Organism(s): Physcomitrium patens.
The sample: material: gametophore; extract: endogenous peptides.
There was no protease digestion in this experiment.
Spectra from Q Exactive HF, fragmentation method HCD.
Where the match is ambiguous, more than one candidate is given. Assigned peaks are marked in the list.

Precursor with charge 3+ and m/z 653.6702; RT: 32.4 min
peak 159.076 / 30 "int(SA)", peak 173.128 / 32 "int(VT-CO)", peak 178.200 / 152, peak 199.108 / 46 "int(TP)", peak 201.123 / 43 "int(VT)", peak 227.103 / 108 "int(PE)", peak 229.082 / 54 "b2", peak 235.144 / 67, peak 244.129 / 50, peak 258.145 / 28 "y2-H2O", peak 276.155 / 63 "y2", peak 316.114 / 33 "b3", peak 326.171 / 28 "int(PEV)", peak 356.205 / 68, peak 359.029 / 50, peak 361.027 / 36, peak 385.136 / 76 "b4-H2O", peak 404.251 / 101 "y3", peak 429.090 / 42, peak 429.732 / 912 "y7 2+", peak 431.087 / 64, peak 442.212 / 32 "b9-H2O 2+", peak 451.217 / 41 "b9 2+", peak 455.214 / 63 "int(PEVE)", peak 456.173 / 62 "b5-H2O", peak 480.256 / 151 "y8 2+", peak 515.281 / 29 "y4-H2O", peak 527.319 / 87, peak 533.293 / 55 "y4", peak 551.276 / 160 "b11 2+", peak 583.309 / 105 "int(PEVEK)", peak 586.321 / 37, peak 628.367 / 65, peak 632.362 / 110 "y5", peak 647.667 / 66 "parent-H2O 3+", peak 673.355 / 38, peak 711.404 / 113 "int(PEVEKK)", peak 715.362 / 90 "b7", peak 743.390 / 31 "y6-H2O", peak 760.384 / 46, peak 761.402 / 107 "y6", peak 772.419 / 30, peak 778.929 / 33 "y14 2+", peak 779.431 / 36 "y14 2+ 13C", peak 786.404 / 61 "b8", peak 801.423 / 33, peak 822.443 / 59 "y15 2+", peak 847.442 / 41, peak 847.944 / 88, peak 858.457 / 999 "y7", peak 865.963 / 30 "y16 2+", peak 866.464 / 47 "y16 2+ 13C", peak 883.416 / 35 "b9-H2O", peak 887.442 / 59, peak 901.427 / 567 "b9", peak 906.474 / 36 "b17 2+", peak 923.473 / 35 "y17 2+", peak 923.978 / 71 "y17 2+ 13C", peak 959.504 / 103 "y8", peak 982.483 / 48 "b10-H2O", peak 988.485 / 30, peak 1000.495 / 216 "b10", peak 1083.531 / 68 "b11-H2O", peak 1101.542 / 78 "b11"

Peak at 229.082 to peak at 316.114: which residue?
Difference 87.032, in line with serine (S) (residue mass 87.032).

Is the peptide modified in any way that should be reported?
Yes. Modification(s): acetylation on the N-terminus.

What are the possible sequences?
- (ac)-ADSSAKIADVTPEVEKKE	0.99

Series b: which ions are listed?
b2, b3, b7, b8, b9, b10, b11 and b17.

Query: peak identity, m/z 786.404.
At m/z 786.404 the ion is b8, which denotes the first 8 residues (ADSSAKIA), charge 1+.

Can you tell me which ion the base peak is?
That's y7 at m/z 858.457, in other words the last 7 residues (PEVEKKE), charge 1+.